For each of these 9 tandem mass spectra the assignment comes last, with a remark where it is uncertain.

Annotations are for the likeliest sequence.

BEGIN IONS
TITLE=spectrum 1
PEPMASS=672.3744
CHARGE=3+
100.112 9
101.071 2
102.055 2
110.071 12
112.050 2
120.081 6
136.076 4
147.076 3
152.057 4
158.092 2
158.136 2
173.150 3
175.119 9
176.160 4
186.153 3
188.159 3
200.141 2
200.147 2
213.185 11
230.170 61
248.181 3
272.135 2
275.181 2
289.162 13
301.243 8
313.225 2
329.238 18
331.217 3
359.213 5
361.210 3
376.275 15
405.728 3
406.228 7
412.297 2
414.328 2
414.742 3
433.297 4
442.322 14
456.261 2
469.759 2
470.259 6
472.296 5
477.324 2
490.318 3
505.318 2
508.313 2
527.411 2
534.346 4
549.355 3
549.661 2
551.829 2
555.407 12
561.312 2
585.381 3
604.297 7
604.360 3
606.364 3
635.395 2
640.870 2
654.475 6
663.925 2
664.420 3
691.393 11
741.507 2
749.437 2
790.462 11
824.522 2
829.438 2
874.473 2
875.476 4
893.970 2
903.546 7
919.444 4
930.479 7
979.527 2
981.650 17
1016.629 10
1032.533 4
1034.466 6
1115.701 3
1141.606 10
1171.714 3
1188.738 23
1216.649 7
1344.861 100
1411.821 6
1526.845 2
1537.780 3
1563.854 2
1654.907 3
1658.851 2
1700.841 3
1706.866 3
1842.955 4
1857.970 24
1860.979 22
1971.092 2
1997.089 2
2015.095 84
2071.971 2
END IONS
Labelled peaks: immonium Q at 101.071, immonium E at 102.055, immonium F at 120.081, tag ion at 230.170, b1 at 361.210, y1 at 376.275, y2 at 477.324, b3 at 604.297, y6-18^2 at 604.360, b6 at 919.444, y4 at 981.650, b7 at 1034.466, y8 at 1411.821, y9 at 1526.845, y10 at 1654.907
Proposed sequence: [TMT6plex]-MQDSVEDFK[TMT6plex]TK[TMT6plex]
Chance of being right: 85%
Also possible: none of these, probability 15%
Molecular formula: C80[13C]12H150N17[15N]3O27S; Explained intensity: 19%; Backbone bonds with an ion: 7 of 10; From protein: Keratin, type II cytoskeletal 4 (KRT4, P19013); Observed mass: 2014.101 Da

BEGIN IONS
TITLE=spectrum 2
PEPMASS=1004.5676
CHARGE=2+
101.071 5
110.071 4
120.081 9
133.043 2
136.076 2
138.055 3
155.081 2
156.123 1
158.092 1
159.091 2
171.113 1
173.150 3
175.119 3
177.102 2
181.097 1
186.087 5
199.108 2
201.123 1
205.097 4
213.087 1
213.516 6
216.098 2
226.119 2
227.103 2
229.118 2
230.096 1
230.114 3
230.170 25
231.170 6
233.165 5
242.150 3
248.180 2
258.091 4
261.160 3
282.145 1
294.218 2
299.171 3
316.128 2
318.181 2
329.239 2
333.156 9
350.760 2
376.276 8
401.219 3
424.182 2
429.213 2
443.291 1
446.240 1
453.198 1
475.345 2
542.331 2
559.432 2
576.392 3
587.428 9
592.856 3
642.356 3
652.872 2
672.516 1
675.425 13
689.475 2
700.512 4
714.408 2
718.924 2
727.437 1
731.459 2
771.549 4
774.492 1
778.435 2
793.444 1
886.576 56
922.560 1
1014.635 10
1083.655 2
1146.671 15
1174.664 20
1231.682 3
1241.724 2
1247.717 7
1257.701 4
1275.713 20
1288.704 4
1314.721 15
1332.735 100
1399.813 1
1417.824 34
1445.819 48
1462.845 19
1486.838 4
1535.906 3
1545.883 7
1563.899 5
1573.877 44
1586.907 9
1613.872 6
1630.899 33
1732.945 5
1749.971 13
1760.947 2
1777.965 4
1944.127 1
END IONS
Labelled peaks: immonium Q at 101.071, immonium F at 120.081, immonium C(cam) at 133.043, int(QG-28) at 158.092, int(GL) at 171.113, int(GF-28) at 177.102, int(QG) at 186.087, int(GF) at 205.097, tag ion at 230.170, y2 at 231.170, int(FL-28) at 233.165, int(LQ) at 242.150, int(FL) at 261.160, int(GLQ) at 299.171, int(GFL) at 318.181, int(QGF) at 333.156, int(LQGF) at 446.240, a1 at 559.432, b1 at 587.428, a2 at 672.516, b2 at 700.512, b9-18^2 at 714.408, b3 at 771.549, b10-18^2 at 778.435, b4 at 886.576, b5 at 1014.635, a6 at 1146.671, b6 at 1174.664, a7 at 1247.717, b7-18 at 1257.701, b7 at 1275.713, b8-18 at 1314.721, b8 at 1332.735, a9 at 1417.824, b9 at 1445.819, a10 at 1545.883, b10 at 1573.877, b11-17 at 1613.872, b11 at 1630.899, a12 at 1749.971, b12-17 at 1760.947, b12 at 1777.965
Proposed sequence: [TMT6plex]-K[TMT6plex]LADQC[Carbamidomethyl]TGLQGFLV
Chance of being right: 99%
Molecular formula: C84[13C]8H152N20[15N]2O25S; Explained intensity: 76%; Backbone bonds with an ion: 12 of 13; Observed mass: 2007.121 Da

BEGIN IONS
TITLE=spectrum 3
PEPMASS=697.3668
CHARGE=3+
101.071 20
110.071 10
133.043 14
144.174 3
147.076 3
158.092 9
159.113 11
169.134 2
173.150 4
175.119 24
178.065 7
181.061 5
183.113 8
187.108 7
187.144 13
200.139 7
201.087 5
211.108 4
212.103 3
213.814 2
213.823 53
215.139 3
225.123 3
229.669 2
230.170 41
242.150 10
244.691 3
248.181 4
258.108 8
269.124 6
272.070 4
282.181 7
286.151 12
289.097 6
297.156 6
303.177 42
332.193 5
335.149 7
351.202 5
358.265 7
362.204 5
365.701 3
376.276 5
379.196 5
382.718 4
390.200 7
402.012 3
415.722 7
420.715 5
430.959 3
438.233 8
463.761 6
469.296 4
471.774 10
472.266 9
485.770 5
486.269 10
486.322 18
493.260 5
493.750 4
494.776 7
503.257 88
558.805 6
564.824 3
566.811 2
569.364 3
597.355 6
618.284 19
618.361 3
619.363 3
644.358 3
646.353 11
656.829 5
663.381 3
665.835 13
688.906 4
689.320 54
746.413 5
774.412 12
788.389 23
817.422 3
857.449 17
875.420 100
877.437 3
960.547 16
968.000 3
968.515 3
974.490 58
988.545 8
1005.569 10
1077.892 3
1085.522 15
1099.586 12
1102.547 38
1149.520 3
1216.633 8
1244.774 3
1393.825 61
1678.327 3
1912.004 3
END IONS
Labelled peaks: immonium Q at 101.071, immonium C(cam) at 133.043, y1-17 at 158.092, int(VS-28) at 159.113, y1 at 175.119, int(VS) at 187.108, int(TL-28) at 187.144, int(AE) at 201.087, int(TL) at 215.139, tag ion at 230.170, int(LQ) at 242.150, int(EQ) at 258.108, y2-17 at 286.151, int(QC[Carbamidomethyl]) at 289.097, y2 at 303.177, b1 at 358.265, b4-17^2 at 379.196, b5^2 at 438.233, b2-17 at 469.296, b6-18^2 at 485.770, b2 at 486.322, b6^2 at 494.776, y4 at 503.257, b7^2 at 558.805, y5 at 618.284, a3 at 618.361, b3 at 646.353, y6 at 689.320, a4 at 746.413, b4 at 774.412, y7 at 788.389, b5-18 at 857.449, y8 at 875.420, a6 at 960.547, y9 at 974.490, b6 at 988.545, y10-17 at 1085.522, b7-17 at 1099.586, y10 at 1102.547
Proposed sequence: [TMT6plex]-KQC[Carbamidomethyl]QTLQVSVADAEQR
Chance of being right: 70%
Also possible: K[TMT6plex]QC[Carbamidomethyl]QTLQVSVADAEQR, probability 30%
From protein: Keratin, type II cytoskeletal 4 (KRT4, P19013); Observed mass: 2089.079 Da

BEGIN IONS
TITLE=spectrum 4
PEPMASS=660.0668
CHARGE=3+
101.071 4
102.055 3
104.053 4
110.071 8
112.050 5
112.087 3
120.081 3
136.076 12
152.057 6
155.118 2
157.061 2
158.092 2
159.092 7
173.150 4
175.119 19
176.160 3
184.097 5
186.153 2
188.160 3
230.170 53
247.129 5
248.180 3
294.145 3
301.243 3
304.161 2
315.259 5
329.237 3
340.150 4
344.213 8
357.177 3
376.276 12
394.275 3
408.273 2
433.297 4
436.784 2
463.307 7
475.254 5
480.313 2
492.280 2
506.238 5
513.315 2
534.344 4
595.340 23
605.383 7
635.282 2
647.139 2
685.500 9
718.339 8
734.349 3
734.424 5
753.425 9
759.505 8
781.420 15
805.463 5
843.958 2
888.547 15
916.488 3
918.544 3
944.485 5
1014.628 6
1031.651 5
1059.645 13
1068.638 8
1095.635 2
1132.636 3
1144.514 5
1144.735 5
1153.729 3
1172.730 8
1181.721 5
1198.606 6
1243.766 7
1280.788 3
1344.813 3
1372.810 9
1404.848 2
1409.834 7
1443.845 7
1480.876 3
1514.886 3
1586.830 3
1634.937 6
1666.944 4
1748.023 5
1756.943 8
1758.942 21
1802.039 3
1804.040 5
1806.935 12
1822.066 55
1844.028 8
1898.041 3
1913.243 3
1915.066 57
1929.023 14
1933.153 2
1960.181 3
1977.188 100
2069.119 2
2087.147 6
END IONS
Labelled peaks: immonium E at 102.055, tag ion at 230.170, a1 at 315.259, y1 at 376.276, y2 at 463.307, y3 at 534.344, y4 at 605.383, y5 at 734.424, y6 at 805.463, y7 at 918.544, a5 at 1031.651, b5 at 1059.645, a6 at 1144.735, b6 at 1172.730, b7 at 1243.766, a8 at 1344.813, b8 at 1372.810, y9 at 1404.848, b9 at 1443.845, b10 at 1514.886, y11 at 1634.937, parent at 1977.188
Proposed sequence: [TMT6plex]-LTEK[TMT6plex]ELAEAASK[TMT6plex] isolated at M+1
Chance of being right: 90%
Molecular formula: C79[13C]12H156N17[15N]3O27; Explained intensity: 34%; Backbone bonds with an ion: 9 of 11; From protein: Periphilin-1 (PPHLN1, Q8NEY8); Observed mass: 1977.179 Da (M+1 peak)

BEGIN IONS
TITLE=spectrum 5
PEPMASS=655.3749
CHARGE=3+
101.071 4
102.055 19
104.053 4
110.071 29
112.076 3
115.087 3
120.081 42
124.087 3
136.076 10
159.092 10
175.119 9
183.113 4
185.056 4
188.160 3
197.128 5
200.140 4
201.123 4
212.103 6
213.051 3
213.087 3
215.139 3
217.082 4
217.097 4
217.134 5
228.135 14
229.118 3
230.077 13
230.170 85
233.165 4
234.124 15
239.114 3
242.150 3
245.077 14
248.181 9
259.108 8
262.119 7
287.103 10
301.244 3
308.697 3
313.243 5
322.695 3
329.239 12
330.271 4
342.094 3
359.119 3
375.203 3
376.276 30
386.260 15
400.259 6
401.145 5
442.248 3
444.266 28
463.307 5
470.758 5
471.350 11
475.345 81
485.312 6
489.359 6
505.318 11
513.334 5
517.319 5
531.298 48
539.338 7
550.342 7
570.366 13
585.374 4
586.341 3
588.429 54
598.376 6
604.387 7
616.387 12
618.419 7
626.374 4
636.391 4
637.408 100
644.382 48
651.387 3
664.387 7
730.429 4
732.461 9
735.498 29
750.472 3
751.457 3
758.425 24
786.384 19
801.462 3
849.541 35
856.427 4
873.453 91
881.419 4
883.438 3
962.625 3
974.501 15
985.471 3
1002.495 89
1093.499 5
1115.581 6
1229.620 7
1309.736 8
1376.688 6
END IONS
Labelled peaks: immonium E at 102.055, immonium F at 120.081, int(SL-18) at 183.113, int(LN-28) at 200.140, int(SL) at 201.123, int(DE-28) at 217.082, int(LN) at 228.135, int(ND) at 230.077, tag ion at 230.170, int(NF-28) at 234.124, int(DE) at 245.077, int(NF) at 262.119, a1 at 301.244, b1 at 329.239, int(NDE) at 359.119, int(INF) at 375.203, b2 at 444.266, int(LK[TMT6plex]) at 471.350, y2 at 475.345, b3 at 531.298, y3 at 588.429, a4 at 616.387, int(FLK[TMT6plex]) at 618.419, b4-18 at 626.374, b4 at 644.382, a5 at 730.429, int(NFLK[TMT6plex]) at 732.461, y4 at 735.498, b5 at 758.425, y5 at 849.541, b6-17 at 856.427, b6 at 873.453, y6 at 962.625, a7 at 974.501, b7-17 at 985.471, b7 at 1002.495, b8 at 1115.581, b9 at 1229.620, b10 at 1376.688
Proposed sequence: [TMT6plex]-VDSLNDEINFLK[TMT6plex]V
Chance of being right: 99%
Molecular formula: C83[13C]8H148N18[15N]2O27; Explained intensity: 64%; Backbone bonds with an ion: 11 of 12; From protein: Keratin, type II cytoskeletal 4 (KRT4, P19013); Observed mass: 1963.103 Da

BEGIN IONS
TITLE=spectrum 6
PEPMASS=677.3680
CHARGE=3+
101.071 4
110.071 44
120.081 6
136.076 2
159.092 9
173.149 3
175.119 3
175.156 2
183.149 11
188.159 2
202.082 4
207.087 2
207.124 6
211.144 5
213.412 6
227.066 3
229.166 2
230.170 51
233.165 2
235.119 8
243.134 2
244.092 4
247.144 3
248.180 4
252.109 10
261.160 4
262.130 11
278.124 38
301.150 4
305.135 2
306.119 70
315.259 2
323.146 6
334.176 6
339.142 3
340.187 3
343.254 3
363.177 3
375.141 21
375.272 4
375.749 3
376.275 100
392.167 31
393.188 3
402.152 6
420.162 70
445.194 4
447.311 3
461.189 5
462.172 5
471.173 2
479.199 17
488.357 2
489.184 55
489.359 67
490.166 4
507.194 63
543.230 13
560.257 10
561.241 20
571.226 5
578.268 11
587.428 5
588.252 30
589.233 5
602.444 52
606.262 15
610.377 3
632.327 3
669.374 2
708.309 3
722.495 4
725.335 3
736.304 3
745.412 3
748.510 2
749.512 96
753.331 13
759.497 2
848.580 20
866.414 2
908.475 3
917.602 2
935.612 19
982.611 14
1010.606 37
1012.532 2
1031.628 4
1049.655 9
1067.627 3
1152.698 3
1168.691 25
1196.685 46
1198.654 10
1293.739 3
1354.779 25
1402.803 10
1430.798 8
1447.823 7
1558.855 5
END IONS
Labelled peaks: none made
Proposed sequence: unknown
Observed mass: 2029.082 Da

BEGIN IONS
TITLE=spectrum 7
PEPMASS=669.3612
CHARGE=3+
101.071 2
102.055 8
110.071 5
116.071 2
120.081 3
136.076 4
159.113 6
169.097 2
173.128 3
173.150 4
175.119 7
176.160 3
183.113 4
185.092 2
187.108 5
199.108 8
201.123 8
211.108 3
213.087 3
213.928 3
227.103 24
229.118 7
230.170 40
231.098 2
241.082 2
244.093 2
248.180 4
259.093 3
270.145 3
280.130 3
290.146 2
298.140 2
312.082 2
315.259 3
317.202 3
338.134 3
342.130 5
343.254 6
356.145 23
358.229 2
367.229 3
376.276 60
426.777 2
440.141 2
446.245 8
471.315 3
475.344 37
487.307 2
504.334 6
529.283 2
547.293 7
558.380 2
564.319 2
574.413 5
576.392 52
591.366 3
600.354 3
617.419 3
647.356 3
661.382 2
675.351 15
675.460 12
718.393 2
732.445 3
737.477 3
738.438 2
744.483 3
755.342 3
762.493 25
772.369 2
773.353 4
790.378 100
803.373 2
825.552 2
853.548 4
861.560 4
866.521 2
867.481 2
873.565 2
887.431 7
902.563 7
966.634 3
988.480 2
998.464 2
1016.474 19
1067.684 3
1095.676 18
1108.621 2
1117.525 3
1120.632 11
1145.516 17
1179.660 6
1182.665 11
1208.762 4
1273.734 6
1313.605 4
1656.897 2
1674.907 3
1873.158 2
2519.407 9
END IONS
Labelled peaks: immonium Q at 101.071, immonium E at 102.055, int(VS-28) at 159.113, int(VS-18) at 169.097, int(VT-28) at 173.128, int(VT-18) at 183.113, int(DP-28) at 185.092, int(VS) at 187.108, int(PE-28) at 199.108, int(VT) at 201.123, int(EV-18) at 211.108, int(DP) at 213.087, int(PE) at 227.103, int(EV) at 229.118, tag ion at 230.170, int(ET) at 231.098, int(EE-18) at 241.082, int(QD) at 244.093, int(EE) at 259.093, b1 at 317.202, int(PEE-18) at 338.134, int(DPE) at 342.130, int(PEE) at 356.145, y1 at 376.276, b2 at 446.245, y2 at 475.344, b3-18 at 529.283, b3 at 547.293, y3-18 at 558.380, y3 at 576.392, a4 at 647.356, b4 at 675.351, y4 at 675.460, y5-18 at 744.483, y5 at 762.493, b5-18 at 772.369, b5-17 at 773.353, b5 at 790.378, y6 at 861.560, b6 at 887.431, a7 at 988.480, b7-18 at 998.464, b7 at 1016.474, a8 at 1117.525, b8 at 1145.516, b10-18 at 1313.605
Proposed sequence: [TMT6plex]-SETQDPEEVSVTVK[TMT6plex]
Chance of being right: 99%
Molecular formula: C80[13C]8H146N18[15N]2O32; Explained intensity: 73%; Backbone bonds with an ion: 13 of 13; From protein: Clathrin heavy chain 1 (CLTC, Q00610); Observed mass: 2005.062 Da

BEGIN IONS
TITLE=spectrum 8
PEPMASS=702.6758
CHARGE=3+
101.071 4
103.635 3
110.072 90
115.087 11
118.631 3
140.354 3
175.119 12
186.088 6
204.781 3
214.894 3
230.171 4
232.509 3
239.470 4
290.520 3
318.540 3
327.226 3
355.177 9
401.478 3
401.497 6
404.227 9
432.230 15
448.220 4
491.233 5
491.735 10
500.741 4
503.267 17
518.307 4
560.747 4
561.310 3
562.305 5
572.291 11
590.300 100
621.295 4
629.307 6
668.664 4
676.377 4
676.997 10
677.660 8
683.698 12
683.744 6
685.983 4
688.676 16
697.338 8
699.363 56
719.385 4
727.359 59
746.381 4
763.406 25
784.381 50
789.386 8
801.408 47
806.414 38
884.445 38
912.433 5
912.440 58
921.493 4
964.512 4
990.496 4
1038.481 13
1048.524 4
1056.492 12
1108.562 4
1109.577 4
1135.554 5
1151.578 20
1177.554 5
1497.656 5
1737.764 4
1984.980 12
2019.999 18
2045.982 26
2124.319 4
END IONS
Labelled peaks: immonium Q at 101.071, immonium H at 110.072, y1 at 175.119, int(GQ) at 186.088, tag ion at 230.171, b5-18^2 at 355.177, b2 at 432.230, b8-18^2 at 491.233, b8-18^2 iso1 at 491.735, b3 at 503.267, y4 at 561.310, a4 at 562.305, b4-18 at 572.291, b4 at 590.300, a5 at 699.363, y6 at 719.385, b5 at 727.359, b6 at 784.381, y7-17 at 789.386, y7 at 806.414, a7 at 884.445, b7 at 912.440, b9-18 at 1038.481, b9 at 1056.492
Proposed sequence: [TMT6plex]-SDASHGQSGSRSASRETR isolated at M+1
Chance of being right: 55%
Also possible: [TMT6plex]-SDASHGQ[Deamidated]SGSRSASRETR, probability 35%
From protein: Filaggrin (FLG, P20930); Observed mass: 2105.006 Da (M+1 peak)

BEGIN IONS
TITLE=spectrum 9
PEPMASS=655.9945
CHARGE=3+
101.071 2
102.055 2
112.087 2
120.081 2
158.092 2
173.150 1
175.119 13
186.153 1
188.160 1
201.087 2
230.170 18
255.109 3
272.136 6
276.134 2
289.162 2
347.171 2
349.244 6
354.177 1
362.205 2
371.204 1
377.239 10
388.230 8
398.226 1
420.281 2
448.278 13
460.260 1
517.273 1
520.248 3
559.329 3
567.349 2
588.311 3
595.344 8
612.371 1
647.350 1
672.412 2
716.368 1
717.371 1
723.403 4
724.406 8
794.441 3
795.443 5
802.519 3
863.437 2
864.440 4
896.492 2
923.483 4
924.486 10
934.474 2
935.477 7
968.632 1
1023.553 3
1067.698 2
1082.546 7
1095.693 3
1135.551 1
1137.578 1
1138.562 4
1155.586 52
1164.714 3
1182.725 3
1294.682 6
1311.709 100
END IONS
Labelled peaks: immonium Q at 101.071, immonium E at 102.055, immonium R-17 at 112.087, y1-17 at 158.092, y1 at 175.119, tag ion at 230.170, y2-17 at 272.136, y2 at 289.162, b2 at 460.260, y5 at 520.248, b3 at 559.329, b4 at 672.412
Proposed sequence: [TMT6plex]-TEVLQNMC[Carbamidomethyl]QIGSSNR
Chance of being right: 80%
Also possible: none of these, probability 20%
Observed mass: 1964.962 Da

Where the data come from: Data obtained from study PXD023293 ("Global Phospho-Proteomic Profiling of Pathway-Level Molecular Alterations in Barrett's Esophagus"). Organism(s): Homo sapiens. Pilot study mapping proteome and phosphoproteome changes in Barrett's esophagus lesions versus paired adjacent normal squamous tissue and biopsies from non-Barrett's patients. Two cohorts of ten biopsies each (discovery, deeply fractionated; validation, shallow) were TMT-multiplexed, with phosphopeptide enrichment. Enzymatic digestion was performed using trypsin. Data acquired on Q Exactive HF-X. The peak lists were processed by MaxQuant, which moves fragments of known charge to their 1+ m/z.